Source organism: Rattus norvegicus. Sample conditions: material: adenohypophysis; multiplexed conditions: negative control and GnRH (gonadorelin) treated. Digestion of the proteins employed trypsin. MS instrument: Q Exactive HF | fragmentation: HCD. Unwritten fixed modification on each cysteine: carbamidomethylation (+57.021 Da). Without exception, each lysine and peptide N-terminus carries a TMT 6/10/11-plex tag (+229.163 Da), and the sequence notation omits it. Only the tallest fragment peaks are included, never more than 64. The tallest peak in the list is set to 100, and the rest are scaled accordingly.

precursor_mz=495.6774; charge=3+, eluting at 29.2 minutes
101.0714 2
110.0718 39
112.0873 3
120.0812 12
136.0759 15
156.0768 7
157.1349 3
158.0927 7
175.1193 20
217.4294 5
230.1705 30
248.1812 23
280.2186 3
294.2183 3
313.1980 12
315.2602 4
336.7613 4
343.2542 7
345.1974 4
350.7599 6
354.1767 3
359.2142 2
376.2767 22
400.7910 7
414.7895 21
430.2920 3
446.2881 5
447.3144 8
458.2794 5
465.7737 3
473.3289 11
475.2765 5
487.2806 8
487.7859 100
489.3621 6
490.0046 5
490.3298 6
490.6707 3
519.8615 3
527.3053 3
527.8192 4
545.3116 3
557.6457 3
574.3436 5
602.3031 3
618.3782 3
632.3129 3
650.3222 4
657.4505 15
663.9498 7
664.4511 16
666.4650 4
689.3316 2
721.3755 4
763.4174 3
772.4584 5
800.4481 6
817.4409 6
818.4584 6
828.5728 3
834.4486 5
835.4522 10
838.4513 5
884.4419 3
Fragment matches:
mz,ion
101.0714,imm(Q)
230.1705,whole tag
294.2183,b1^2
350.7599,b2^2
376.2767,y1
414.7895,b3^2
430.2920,y2-17
447.3144,y2
490.0046,p-17^3
519.8615,b5^2
657.4505,y4
828.5728,b3
Possible sequences:
* KIQPLAK, very strong
Molecular formula: C61[13C]12H128N13[15N]3O15
Precursor mass error: +3.0 ppm
Share of listed intensity explained: 21%
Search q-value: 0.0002
Protein's organism: Rattus norvegicus
Neutral mass: 1484.010 Da
Stretches of unproven order: P4-L5